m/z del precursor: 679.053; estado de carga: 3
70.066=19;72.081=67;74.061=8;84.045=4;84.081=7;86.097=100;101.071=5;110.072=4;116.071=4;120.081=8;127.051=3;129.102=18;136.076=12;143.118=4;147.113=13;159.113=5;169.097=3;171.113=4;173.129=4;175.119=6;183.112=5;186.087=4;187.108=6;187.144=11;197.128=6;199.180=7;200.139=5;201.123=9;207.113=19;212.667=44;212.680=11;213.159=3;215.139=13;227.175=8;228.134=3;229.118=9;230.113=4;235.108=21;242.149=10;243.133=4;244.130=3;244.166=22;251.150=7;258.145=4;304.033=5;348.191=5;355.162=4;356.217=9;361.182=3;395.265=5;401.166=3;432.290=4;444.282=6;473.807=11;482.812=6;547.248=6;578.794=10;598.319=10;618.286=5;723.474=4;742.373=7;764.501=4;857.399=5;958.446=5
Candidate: LQKPVVVVTITDGSPAGEPK - confident, 99%
Formula: C91H155N23O29; Calculated mass: 2034.1361 Da; Explained intensity: 60%; Source protein: VWFA domain-containing protein (CNAG_02585, J9VI43); Protein's organism: Cryptococcus neoformans
Explained peaks: imm. P 70.066 | imm. V 72.081 | y1 2+ 74.061 | imm. E-H2O 84.045 | imm. K-NH3 84.081 | imm. L/I 86.097 | imm. Q 101.071 | y1-H2O 129.102 | y1 147.113 | int PA 169.097 | int VT-CO 173.129 | int VT-H2O 183.112 | y3 2+ 187.108 | int TI-CO 187.144 | int PV 197.128 | int VT 201.123 | int TI 215.139 | b2 242.149 | y2 244.166 | int PAGE 355.162 | int PVVV 395.265 | b8 2+ 432.290 | b9-H2O 2+ 473.807 | b9 2+ 482.812 | y6 598.319 | y8 742.373 | b7 764.501 | y9 857.399 | y10 958.446

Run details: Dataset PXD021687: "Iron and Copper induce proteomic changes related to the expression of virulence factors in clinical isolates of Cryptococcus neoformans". Sample source (organism): Cryptococcus neoformans VNI. Conditions of this sample: strain: clinical isolate 2807 (VNI); material: cytoplasmic protein extract of yeast cells; medium: minimal medium. Proteins were digested with trypsin. Note that the instrument was Q Exactive HF.